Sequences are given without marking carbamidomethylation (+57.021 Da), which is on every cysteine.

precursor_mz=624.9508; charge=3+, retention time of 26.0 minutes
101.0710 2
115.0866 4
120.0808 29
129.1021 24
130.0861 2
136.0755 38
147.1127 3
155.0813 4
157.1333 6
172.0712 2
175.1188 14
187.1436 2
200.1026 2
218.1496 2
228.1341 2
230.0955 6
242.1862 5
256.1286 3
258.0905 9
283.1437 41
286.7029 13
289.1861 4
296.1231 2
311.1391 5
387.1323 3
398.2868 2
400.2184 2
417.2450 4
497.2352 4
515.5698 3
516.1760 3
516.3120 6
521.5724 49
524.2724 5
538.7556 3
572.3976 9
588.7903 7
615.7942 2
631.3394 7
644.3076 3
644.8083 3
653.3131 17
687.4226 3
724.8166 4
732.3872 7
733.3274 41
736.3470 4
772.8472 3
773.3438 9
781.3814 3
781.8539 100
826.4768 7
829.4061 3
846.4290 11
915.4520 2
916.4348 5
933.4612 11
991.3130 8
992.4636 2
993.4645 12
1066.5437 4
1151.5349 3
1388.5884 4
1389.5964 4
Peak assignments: 120.0808 = imm(F), 136.0755 = imm(Y), 175.1188 = y1, 230.0955 = internal PC-CO, 258.0905 = internal PC, 283.1437 = a2, 286.7029 = y4 2+, 311.1391 = b2, 387.1323 = internal PCE, 398.2868 = internal LRK, 516.1760 = internal PCEE, 521.5724 = y12 3+, 524.2724 = y8 2+, 572.3976 = y4, 588.7903 = y9 2+, 644.3076 = y10-H2O 2+, 644.8083 = y10-H2O 2+ isotope, 653.3131 = y10 2+, 687.4226 = y5, 724.8166 = y11-NH3 2+, 733.3274 = y11 2+, 772.8472 = y12-H2O 2+, 773.3438 = y12-NH3 2+, 781.8539 = y12 2+
Leading candidate: FYPCEECAEDLRKR
ID confidence: 99%
Modifications: only the fixed ones; Intensity explained: 68%; Cleavages seen: 8 of 13; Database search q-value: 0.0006; Organism: Homo sapiens; Measured neutral mass: 1871.831 Da

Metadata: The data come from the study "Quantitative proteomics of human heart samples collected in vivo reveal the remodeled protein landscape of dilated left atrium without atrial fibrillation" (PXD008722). The sample was taken from Homo sapiens. Proteins were cut into peptides with trypsin. Instrument and fragmentation method: Q Exactive, HCD.